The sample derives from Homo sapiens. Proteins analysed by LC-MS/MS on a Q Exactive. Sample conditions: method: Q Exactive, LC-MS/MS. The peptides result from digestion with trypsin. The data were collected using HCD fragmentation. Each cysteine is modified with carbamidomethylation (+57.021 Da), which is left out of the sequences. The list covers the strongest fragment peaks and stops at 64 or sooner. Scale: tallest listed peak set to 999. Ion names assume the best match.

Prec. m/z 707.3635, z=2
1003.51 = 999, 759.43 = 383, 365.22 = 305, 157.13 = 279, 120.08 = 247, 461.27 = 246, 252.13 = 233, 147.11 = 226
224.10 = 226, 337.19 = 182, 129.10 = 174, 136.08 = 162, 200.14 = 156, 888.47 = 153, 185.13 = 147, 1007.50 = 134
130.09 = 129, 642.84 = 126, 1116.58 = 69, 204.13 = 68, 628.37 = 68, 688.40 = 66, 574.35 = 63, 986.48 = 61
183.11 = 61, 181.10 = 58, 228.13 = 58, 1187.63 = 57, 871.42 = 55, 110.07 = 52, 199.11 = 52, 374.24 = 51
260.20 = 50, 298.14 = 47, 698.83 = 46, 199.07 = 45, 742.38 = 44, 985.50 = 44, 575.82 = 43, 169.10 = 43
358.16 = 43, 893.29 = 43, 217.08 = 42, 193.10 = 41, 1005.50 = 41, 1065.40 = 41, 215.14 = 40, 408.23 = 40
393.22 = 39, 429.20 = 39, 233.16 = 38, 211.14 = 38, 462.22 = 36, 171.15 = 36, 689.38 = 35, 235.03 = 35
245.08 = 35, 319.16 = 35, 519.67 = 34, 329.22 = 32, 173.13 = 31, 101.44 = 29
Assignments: 147.11 is y(1) +K | 260.20 is y(2) +L | 374.24 is y(3) +N | 461.27 is y(4) +S | 574.35 is y(5) +L | 688.40 is y(6) +N | 759.43 is y(7) +A | 1003.51 is y(9) +N[Deamidated]E | 1187.63 is y(11) +AL | 642.84 is y(12)++ +P | 298.14 is b(3) +EPA | 129.10 is y(1)-H2O | 130.09 is y(1)-NH3 | 985.50 is y(9)-H2O | 986.48 is y(9)-NH3 | 393.22 is b(4)-H2O | 199.11 is a(2) | 157.13 is internal-AL-CO | 169.10 is internal-PA | 185.13 is internal-AL | 200.14 is internal-NL-CO | 217.08 is internal-N[Deamidated]E-CO | 228.13 is internal-NL | 245.08 is internal-N[Deamidated]E | 358.16 is internal-LN[Deamidated]E
Leading candidate: EPALN[Deamidated]EANLSNLK
Posterior probability: 99%
Modified residues: deamidation on N5; Chemical formula: C60H100N16O23; From protein: Proteasome activator complex subunit 1 (PSME1, Q06323); Order not fixed by the main ion series: N5-E6